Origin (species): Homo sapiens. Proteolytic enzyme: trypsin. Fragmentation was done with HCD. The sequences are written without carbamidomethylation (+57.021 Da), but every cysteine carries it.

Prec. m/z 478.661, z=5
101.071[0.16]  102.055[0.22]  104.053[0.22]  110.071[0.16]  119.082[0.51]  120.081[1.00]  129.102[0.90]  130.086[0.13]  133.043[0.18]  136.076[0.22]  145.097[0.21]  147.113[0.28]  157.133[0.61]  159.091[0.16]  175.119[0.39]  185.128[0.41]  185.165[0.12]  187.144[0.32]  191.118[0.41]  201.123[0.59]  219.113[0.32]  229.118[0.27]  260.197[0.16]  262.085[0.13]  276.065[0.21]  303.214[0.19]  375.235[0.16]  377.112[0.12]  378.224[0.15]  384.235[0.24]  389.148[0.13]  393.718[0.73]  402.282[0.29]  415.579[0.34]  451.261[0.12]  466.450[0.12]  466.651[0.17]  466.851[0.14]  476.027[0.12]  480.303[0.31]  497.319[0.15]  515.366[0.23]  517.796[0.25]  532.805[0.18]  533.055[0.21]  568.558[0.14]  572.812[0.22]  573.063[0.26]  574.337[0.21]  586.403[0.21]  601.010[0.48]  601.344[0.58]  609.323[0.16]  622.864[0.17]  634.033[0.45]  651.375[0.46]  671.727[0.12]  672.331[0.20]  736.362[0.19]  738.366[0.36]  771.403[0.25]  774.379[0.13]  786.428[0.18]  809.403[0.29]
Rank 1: TCDLVGEKGKESEKELALVKR - 99%
Explained intensity: 23%; Neutral mass: 2388.269 Da; Order taken from the database: T1-C2, G6-K10, E11-L16
Identified fragments:
y16^3+i 601.34
y16^3 601.01
y11^2 651.38
y17^3 634.03
y1 175.12
y3 402.28
y4 515.37
immonium E 102.06
y5 586.40
y2 303.21
immonium C(cam) 133.04
b2 262.09
y18^3 671.73
b3 377.11